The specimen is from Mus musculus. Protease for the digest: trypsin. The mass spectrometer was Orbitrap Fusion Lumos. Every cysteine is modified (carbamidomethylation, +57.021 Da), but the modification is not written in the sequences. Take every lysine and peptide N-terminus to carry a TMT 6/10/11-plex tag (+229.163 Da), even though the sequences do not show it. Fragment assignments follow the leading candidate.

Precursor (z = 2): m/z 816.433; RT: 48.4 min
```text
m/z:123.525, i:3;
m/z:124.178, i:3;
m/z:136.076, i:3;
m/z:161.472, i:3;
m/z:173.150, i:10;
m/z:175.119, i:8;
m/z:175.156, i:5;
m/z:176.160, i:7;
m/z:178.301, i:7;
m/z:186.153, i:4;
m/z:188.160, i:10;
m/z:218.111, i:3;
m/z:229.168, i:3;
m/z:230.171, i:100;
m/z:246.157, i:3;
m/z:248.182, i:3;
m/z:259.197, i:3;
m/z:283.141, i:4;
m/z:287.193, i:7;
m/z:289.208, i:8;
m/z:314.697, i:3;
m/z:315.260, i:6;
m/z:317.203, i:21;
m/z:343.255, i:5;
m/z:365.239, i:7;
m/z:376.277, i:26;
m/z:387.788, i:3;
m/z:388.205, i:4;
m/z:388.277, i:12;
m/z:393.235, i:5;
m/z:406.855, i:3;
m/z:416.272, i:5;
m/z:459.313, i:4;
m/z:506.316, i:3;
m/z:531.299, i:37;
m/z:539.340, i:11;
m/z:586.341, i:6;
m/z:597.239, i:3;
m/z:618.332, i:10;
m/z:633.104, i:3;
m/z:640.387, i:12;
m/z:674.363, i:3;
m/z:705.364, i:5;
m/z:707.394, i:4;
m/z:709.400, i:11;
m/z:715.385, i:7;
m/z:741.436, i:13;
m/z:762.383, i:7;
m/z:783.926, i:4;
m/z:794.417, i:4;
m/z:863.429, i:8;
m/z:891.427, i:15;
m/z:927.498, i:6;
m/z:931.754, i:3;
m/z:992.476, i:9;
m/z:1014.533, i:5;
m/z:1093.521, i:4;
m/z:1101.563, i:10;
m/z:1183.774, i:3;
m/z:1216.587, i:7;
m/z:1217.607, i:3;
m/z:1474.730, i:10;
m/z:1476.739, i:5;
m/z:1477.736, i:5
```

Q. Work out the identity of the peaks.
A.
- imm Y, 136.076
- cleaved tag, 230.171
- a1, 289.208
- b1, 317.203
- y1, 376.277
- a2, 388.277
- b2, 416.272
- b3, 531.299
- y2, 539.340
- b4, 618.332
- y3, 640.387
- b5, 705.364
- y4, 741.436
- b6, 762.383
- a7, 863.429
- b7, 891.427
- y6, 927.498
- b8, 992.476
- y7, 1014.533
- b9, 1093.521
- y8, 1101.563
- y9, 1216.587

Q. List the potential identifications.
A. SVDSSGETTYK
Est. probability: 99%

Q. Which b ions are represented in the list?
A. b1, b2, b3, b4, b5, b6, b7, b8 and b9.

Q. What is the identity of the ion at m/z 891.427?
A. m/z 891.427 is labelled b7, which refers to the first 7 residues (SVDSSGE), charge 1+.

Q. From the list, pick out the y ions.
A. y1, y2, y3, y4, y6, y7, y8 and y9.